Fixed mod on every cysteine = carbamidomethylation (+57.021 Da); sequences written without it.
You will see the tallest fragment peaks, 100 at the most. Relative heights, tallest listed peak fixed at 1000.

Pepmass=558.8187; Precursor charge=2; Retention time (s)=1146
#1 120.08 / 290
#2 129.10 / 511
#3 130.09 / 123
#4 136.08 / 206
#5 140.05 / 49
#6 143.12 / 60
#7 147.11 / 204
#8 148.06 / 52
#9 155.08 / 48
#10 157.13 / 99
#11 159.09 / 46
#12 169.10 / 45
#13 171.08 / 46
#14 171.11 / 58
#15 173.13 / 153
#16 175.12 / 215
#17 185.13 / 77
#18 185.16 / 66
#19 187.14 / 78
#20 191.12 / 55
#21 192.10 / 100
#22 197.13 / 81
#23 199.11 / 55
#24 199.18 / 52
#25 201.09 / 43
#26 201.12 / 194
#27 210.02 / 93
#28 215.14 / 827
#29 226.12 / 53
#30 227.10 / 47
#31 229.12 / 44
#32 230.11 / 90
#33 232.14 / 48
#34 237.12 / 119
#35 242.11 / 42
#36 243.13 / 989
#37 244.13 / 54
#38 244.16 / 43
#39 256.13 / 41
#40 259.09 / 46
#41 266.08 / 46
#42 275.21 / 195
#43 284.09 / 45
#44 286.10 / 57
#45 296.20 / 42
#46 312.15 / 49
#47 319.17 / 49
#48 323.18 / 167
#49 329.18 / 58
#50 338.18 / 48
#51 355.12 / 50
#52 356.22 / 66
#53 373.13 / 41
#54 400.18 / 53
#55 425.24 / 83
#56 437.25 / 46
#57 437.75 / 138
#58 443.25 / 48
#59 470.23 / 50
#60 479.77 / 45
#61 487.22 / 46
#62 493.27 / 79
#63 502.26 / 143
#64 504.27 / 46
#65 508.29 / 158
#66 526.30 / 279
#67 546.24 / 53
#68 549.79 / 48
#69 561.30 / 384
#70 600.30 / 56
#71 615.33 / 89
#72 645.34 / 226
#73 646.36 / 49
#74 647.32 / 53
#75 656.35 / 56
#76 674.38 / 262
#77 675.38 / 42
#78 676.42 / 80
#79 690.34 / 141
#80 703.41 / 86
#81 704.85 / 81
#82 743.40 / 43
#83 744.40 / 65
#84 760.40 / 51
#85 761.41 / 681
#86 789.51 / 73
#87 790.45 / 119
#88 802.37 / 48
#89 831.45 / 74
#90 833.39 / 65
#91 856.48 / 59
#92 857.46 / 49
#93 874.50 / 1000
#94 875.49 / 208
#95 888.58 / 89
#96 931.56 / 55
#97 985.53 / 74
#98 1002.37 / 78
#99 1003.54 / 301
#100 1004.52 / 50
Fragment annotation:
- y1+ +K, 147.11
- y2+ +K, 275.21
- y4+ +ND, 504.27
- y5+ +G, 561.30
- y6+ +L, 674.38
- y7+ +S, 761.41
- y8+ +L, 874.50
- y8++, 437.75
- y9+ +E, 1003.54
- b2+ +IE, 243.13
- b3+ +L, 356.22
- b4+ +S, 443.25
- y1-H2O+, 129.10
- y1-NH3+, 130.09
- y6-NH3++, 329.18
- y7-H2O+, 743.40
- y8-H2O+, 856.48
- y9-H2O+, 985.53
- y9-H2O++, 493.27
- b4-H2O+, 425.24
- a2+, 215.14
- LG-CO internal, 143.12
- LG internal, 171.11
- LS-CO internal, 173.13
- LS internal, 201.12
- LGND internal, 400.18
Plausible peptides:
1. IELSLGNDKK [0.99]
Share of listed intensity explained: 53%
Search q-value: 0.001
Observed mass: 1115.623 Da
Order not fixed by the main ion series: N7-D8

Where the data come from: Proteolysis: trypsin. MS2 fragmentation method: HCD.